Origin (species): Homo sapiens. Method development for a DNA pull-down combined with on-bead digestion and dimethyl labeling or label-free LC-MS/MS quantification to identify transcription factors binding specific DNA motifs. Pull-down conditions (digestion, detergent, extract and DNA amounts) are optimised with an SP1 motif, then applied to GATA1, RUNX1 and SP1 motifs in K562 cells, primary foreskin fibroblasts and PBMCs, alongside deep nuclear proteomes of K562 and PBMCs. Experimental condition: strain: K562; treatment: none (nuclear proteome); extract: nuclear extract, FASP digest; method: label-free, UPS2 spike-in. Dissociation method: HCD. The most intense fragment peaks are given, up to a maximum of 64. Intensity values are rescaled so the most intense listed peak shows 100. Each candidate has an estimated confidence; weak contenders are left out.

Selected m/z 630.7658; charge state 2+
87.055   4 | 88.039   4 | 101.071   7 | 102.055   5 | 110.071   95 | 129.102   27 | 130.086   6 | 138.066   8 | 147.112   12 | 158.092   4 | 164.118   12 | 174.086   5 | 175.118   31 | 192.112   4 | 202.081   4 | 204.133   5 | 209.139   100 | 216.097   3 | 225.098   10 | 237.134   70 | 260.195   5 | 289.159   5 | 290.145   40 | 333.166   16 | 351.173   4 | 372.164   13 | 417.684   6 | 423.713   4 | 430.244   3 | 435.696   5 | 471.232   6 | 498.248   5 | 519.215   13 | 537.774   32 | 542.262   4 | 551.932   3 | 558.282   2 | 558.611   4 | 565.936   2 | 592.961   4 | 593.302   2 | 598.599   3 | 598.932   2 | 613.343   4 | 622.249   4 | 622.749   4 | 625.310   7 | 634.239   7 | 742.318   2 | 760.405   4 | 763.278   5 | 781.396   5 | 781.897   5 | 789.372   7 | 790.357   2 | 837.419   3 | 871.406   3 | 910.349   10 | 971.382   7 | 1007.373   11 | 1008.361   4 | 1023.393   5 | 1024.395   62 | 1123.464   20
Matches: {"HVNFEDNDN[Deamidated]R": "99%"}
PTMs: deamidation on N9
Theoretical neutral mass: 1259.5167 Da
Precursor error: +0.3 ppm
Matched intensity: 67%
Bonds covered: 8 of 9
Source protein: Carbonic anhydrase 1 (CA1, P00915)
Position in protein: 68-77
Matched peaks:
87.055   4 "imm N" | 88.039   4 "imm D" | 101.071   7 "?" | 102.055   5 "imm E" | 110.071   95 "imm H" | 129.102   27 "?" | 130.086   6 "?" | 138.066   8 "?" | 147.112   12 "?" | 158.092   4 "y1-NH3" | 164.118   12 "?" | 174.086   5 "?" | 175.118   31 "y1" | 192.112   4 "?" | 202.081   4 "?" | 204.133   5 "?" | 209.139   100 "a2" | 216.097   3 "?" | 225.098   10 "?" | 237.134   70 "b2" | 260.195   5 "?" | 289.159   5 "?" | 290.145   40 "y2" | 333.166   16 "b3-H2O" | 351.173   4 "b3" | 372.164   13 "?" | 417.684   6 "?" | 423.713   4 "?" | 430.244   3 "?" | 435.696   5 "?" | 471.232   6 "?" | 498.248   5 "b4" | 519.215   13 "y4" | 537.774   32 "?" | 542.262   4 "?" | 551.932   3 "?" | 558.282   2 "?" | 558.611   4 "?" | 565.936   2 "?" | 592.961   4 "?" | 593.302   2 "?" | 598.599   3 "?" | 598.932   2 "?" | 613.343   4 "?" | 622.249   4 "parent-NH3²⁺" | 622.749   4 "parent-NH3²⁺+i" | 625.310   7 "?" | 634.239   7 "y5" | 742.318   2 "b6" | 760.405   4 "?" | 763.278   5 "y6" | 781.396   5 "?" | 781.897   5 "?" | 789.372   7 "?" | 790.357   2 "?" | 837.419   3 "?" | 871.406   3 "?" | 910.349   10 "y7" | 971.382   7 "b8" | 1007.373   11 "y8-NH3" | 1008.361   4 "?" | 1023.393   5 "?" | 1024.395   62 "y8" | 1123.464   20 "y9"